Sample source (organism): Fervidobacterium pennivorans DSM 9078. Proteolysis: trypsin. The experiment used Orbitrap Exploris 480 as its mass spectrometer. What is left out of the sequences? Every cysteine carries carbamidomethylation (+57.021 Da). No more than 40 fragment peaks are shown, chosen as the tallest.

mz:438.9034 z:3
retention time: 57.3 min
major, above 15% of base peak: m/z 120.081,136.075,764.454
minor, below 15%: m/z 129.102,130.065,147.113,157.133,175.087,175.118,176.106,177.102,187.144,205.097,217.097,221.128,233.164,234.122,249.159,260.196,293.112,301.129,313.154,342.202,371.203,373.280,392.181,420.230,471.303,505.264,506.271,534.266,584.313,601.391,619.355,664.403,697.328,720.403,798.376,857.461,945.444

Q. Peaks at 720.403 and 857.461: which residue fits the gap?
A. The gap amounts to 137.058; the matching residue is histidine (H) at residue mass 137.059.

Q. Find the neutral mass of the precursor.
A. Taking the proton mass 1.00728 off the m/z and then multiplying by 3 gives 1313.688 Da.

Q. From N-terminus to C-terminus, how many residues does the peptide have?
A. The peptide is 12 residues long.

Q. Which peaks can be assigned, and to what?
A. y1 175.118 | y4 506.271 | y5 619.355 | y6 720.403 | y7 857.461 | y11 2+ 584.313 | b2 205.097 | y7-H2O 2+ 420.230 | a2 177.102 | Imm-F 120.081

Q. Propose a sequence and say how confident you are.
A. FGVGPHTISFPR
Match confidence: 99%

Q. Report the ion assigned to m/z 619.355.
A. At m/z 619.355 the ion is y5, which denotes the last 5 residues (ISFPR), charge 1+.